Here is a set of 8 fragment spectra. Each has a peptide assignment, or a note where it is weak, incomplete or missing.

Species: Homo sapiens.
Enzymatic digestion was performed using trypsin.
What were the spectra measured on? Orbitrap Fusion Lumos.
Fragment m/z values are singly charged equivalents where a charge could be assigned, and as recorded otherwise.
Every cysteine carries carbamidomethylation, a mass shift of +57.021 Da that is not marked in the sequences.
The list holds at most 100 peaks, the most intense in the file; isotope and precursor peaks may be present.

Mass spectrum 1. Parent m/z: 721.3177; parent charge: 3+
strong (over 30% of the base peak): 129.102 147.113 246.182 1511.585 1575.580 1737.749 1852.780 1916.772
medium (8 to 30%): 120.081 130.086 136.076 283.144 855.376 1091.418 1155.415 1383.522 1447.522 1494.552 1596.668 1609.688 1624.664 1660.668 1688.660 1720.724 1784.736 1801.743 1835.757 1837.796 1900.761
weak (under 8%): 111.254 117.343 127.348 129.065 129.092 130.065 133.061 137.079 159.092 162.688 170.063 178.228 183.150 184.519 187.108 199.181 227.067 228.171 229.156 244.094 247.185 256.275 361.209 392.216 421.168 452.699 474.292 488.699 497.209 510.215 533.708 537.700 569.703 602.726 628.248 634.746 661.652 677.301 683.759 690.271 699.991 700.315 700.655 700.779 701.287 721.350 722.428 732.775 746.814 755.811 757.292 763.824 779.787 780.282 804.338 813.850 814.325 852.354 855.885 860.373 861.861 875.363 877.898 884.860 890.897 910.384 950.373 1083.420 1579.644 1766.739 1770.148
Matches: {"DQM[Oxidation]QQQLNDYEQLLDVK with a calcium ion in place of two protons (+37.947 Da); the site is not settled": 0.90}
Peak labels:
129.102,y1-H2O
130.086,y1-NH3
136.076,imm. Y
137.079,imm. Y+i
147.113,y1
227.067,b2-NH3
228.171,y2-H2O
229.156,y2-NH3
244.094,b2
246.182,y2
247.185,y2+i
361.209,y3
474.292,y4
699.991,precursor-CH4SO^3
757.292,b6-H2O
877.898,y14-NH3^2
1155.415,b9
1383.522,b11-CH4SO
1447.522,b11
1511.585,b12-CH4SO
1575.580,b12
1624.664,b13-CH4SO
1660.668,a13
1688.660,b13
1737.749,b14-CH4SO
1784.736,b14-NH3
1801.743,b14
1852.780,b15-CH4SO
1916.772,b15

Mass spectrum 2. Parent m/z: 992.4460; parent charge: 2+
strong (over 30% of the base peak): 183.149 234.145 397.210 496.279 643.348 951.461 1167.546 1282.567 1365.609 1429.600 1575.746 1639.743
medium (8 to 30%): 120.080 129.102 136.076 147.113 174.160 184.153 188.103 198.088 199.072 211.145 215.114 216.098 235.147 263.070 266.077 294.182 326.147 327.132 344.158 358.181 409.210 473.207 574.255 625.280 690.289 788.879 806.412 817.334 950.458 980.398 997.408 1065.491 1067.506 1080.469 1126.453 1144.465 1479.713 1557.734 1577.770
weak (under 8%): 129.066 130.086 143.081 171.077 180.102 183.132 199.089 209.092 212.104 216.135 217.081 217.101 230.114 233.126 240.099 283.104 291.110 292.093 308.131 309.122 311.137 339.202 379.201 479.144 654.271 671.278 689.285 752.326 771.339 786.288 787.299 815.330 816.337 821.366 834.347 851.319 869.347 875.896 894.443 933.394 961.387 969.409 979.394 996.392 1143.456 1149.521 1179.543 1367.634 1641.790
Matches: {"QTTGSGSSQ[Ammonia-loss]ELDREQYSK": 0.25, "QTTGSGSSQELDREQ[Ammonia-loss]YSK": 0.15, "anything else": 0.60}
The doubt is over which residue is modified.
Peak labels (top candidate):
129.102,y1-H2O
130.086,y1-NH3
136.076,imm. Y
147.113,y1
212.104,b2-H2O
216.135,y2-H2O
230.114,b2
234.145,y2
235.147,y2+i
379.201,y3-H2O
397.210,y3
689.285,b8-NH3
817.334,b9
875.896,b16^2
1167.546,y9
1365.609,y11

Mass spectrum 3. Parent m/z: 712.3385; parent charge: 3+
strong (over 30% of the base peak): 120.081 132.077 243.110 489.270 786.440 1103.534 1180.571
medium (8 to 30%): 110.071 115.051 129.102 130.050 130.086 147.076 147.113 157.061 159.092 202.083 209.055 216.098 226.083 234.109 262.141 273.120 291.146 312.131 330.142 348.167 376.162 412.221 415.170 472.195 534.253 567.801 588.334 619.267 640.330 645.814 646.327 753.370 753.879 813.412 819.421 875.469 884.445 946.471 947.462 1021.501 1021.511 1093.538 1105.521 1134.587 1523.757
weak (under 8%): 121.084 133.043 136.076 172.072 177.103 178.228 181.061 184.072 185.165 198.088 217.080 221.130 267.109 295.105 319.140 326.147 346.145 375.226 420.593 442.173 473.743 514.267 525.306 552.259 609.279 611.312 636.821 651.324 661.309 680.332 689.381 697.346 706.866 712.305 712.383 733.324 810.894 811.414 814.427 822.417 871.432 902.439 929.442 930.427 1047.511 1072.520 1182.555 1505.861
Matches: {"RLLEGEDAHLSSSQFSSGSQ": 0.90}
Explained intensity: 22% | Bonds covered: 8 of 19 | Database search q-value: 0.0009 | Cleavage: one end was not made by the enzyme
Peak labels:
110.071,imm. H
120.081,imm. F
121.084,imm. F+i
130.050,y1-NH3
147.076,y1
216.098,y2-H2O
217.080,y2-NH3
234.109,y2
273.120,y3-H2O
567.801,b10^2
611.312,b11^2
646.327,b12-NH3^2
753.370,b14-H2O^2
753.879,b14-H2O^2+i
813.412,b7
884.445,b8
1021.511,b9
1134.587,b10
1523.757,b14

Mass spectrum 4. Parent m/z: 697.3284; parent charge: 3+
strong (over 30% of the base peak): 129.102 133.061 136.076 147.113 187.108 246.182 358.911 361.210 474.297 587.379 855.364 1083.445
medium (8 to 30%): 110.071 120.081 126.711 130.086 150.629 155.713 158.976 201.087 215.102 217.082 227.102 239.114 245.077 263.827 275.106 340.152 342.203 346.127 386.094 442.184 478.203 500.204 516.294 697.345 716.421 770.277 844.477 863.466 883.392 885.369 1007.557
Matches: {"DVM[Oxidation]QQQLAEYQELLDVK + an aluminium ion in place of three protons (+23.958 Da) (site open)": 0.90}
Peak labels:
129.102,y1-H2O
130.086,y1-NH3
136.076,imm. Y
147.113,y1
187.108,internal-DV-CO
201.087,internal-AE
215.102,internal-DV
246.182,y2
342.203,internal-LLD
361.210,y3
386.094,b3
474.297,y4
587.379,y5
716.421,y6
770.277,b6
844.477,y7
1007.557,y8
1083.445,b9

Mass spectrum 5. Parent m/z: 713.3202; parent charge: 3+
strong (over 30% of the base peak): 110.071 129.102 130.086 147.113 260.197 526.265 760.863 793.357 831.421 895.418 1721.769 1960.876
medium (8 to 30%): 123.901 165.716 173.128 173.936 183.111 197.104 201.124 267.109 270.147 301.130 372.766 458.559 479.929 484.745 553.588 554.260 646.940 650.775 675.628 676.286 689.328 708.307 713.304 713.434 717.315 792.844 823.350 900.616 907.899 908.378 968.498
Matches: {"LSSEHYSSQSHGNSM[Oxidation]TELK": 0.90}
Explained intensity: 67% | Bonds covered: 9 of 18 | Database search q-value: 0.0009
Peak labels:
110.071,imm. H
129.102,y1-H2O
130.086,y1-NH3
147.113,y1
173.128,a2
183.111,b2-H2O
201.124,b2
260.197,y2
267.109,internal-EH
270.147,b3-H2O
301.130,internal-HY
526.265,a5
554.260,b5
650.775,b12^2
675.628,y18^3
689.328,a6
717.315,b6
792.844,y14^2
831.421,y8-CH4SO
895.418,y8
1721.769,y15
1960.876,y18-CH4SO

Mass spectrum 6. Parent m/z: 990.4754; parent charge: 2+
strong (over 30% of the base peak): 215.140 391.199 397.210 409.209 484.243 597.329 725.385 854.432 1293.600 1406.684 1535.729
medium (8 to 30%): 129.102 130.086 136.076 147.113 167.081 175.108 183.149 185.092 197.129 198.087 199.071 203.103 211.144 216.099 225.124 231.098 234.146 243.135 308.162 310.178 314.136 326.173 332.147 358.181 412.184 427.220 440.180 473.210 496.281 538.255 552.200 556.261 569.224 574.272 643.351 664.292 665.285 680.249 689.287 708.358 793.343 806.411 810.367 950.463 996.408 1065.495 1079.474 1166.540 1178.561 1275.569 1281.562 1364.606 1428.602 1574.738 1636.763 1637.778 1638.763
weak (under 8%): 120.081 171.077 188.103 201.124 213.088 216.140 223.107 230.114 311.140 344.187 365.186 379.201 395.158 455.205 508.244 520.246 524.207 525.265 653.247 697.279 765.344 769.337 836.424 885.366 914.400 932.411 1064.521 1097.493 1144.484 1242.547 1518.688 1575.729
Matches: {"ELTTEIDNN[Ammonia-loss]IEQISSYK": 0.55, "ELTTEIDN[Ammonia-loss]NIEQISSYK": 0.15, "anything else": 0.30}
The doubt is over which residue is modified.
Peak labels (top candidate):
129.102,y1-H2O
130.086,y1-NH3
136.076,imm. Y
147.113,y1
175.108,internal-TT-CO
185.092,internal-TT-H2O
201.124,internal-IS
203.103,internal-TT
213.088,internal-TE-H2O
215.140,a2
225.124,b2-H2O
231.098,internal-TE
243.135,b2
310.178,y2
314.136,internal-TTE-H2O
326.173,b3-H2O
332.147,internal-TTE
344.187,b3
379.201,y3-H2O
397.210,y3
427.220,b4-H2O
440.180,internal-IDNN[Ammonia-loss]
484.243,y4
556.261,b5-H2O
574.272,b5
597.329,y5
708.358,y6-NH3
725.385,y6
810.367,y14-NH3^2
836.424,y7-H2O
854.432,y7
996.408,b9-NH3
1064.521,y9
1178.561,y10
1275.569,y11-H2O
1293.600,y11
1406.684,y12
1518.688,y13-NH3
1535.729,y13
1636.763,y14
1637.778,y14+i

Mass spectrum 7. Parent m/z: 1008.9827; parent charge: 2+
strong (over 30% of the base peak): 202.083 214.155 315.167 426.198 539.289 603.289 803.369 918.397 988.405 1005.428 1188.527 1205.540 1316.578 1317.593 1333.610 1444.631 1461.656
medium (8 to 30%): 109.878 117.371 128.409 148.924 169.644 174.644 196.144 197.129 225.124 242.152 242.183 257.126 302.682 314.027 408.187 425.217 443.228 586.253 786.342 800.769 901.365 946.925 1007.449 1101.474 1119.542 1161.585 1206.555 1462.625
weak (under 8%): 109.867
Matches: {"QISNLQQSISDAEQRGEN": 0.99}
Explained intensity: 72% | Bonds covered: 9 of 17 | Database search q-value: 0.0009 | Cleavage: one end was not made by the enzyme
Peak labels:
202.083,internal-SN
214.155,a2
225.124,b2-NH3
242.152,b2
257.126,internal-QQ
315.167,internal-ISN
425.217,b4-H2O
426.198,b4-NH3
443.228,b4
539.289,b5-NH3
603.289,y5
786.342,y7-NH3
803.369,y7
901.365,y8-NH3
918.397,y8
988.405,y9-NH3
1005.428,y9
1188.527,y11-NH3
1205.540,y11
1316.578,y12-NH3
1317.593,y12-NH3+i
1333.610,y12
1444.631,y13-NH3
1461.656,y13

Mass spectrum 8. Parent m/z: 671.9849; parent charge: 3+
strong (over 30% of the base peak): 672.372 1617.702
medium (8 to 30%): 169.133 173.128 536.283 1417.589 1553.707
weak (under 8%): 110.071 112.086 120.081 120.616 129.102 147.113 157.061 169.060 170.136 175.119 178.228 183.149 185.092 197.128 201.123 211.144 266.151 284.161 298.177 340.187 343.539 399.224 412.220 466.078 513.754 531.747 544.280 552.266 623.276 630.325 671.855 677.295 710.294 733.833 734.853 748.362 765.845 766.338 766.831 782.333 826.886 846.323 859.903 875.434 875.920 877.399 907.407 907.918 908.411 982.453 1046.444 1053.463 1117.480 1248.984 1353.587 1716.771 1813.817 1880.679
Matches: unknown